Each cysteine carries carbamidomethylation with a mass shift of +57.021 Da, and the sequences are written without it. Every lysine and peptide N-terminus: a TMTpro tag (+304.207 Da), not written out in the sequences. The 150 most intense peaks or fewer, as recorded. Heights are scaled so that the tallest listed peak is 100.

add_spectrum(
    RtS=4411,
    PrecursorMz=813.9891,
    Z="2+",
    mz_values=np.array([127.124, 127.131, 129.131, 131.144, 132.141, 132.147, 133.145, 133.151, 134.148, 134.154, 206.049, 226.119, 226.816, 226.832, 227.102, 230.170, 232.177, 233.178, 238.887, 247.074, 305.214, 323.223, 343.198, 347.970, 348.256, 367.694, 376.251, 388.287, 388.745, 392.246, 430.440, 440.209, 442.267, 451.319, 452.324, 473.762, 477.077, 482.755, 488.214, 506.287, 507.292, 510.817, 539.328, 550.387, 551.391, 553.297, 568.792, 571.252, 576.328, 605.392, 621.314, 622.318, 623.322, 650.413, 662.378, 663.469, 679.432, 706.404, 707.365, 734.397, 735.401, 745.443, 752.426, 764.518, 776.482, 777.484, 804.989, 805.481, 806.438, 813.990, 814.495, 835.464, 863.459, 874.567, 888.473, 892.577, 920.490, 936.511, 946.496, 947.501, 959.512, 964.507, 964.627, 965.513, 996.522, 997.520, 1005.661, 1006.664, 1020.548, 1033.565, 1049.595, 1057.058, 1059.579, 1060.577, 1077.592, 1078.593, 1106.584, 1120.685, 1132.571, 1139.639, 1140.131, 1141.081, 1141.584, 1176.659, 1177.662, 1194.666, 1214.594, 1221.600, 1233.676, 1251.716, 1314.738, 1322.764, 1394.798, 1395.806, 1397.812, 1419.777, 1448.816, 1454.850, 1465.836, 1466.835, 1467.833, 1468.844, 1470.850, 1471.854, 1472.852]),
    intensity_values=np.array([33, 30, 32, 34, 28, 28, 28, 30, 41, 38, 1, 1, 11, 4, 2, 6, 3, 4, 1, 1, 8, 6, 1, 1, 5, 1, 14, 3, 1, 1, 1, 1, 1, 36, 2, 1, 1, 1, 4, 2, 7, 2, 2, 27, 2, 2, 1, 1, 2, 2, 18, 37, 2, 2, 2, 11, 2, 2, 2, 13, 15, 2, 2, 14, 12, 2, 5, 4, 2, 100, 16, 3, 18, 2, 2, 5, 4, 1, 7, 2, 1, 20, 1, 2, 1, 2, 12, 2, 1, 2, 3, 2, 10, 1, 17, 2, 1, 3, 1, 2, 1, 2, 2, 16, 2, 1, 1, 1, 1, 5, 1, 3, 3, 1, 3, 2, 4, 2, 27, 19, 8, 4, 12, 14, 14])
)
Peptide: AMDLQTIVK
P(correct): 99%
Also possible: none
Mods: only the fixed ones
Chemical formula: C60[13C]14H129N13[15N]4O20S
Calculated monoisotopic mass: 1625.9672 Da
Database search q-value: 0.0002
Precursor neutral mass: 1625.964 Da
Identified fragments: 813.990: precursor++ | 134.148: reporter ion | 134.154: reporter ion | 622.318: b3 | 451.319: y1 | 131.144: reporter ion | 127.124: reporter ion | 129.131: reporter ion | 127.131: reporter ion | 133.151: reporter ion | 133.145: reporter ion | 132.141: reporter ion | 132.147: reporter ion | 550.387: y2 | 964.507: b6 | 863.459: b5 | 1077.592: b7 | 814.495: precursor++ isotope | 1176.659: b8 | 735.401: b4 | 764.518: y4 | 376.251: b1 | 1005.661: y6 | 663.469: y3 | 1059.579: b7-H2O | 305.214: whole tag | 946.496: b6-H2O | 507.292: b2 | 892.577: y5 | 804.989: precursor-H2O++ | 1251.716: y8 | 348.256: a1 | 488.214: MDLQ internal | 835.464: a5 | 1120.685: y7 | 1049.595: a7 | 947.501: b6-H2O isotope | 1006.664: y6 isotope | 874.567: y5-H2O | 623.322: b3 isotope | 965.513: b6 isotope | 551.391: y2 isotope | 1177.662: b8 isotope | 1078.593: b7 isotope | 452.324: y1 isotope | 1060.577: b7-H2O isotope | 936.511: a6 | 343.198: LQT internal | 442.267: QTIV internal | 247.074: MD internal

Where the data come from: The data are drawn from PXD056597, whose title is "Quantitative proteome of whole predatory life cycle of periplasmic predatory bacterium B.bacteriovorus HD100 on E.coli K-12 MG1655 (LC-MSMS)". The material is from Bdellovibrio bacteriovorus HD100. Protease used: trypsin. What were the spectra measured on? Orbitrap Fusion Lumos.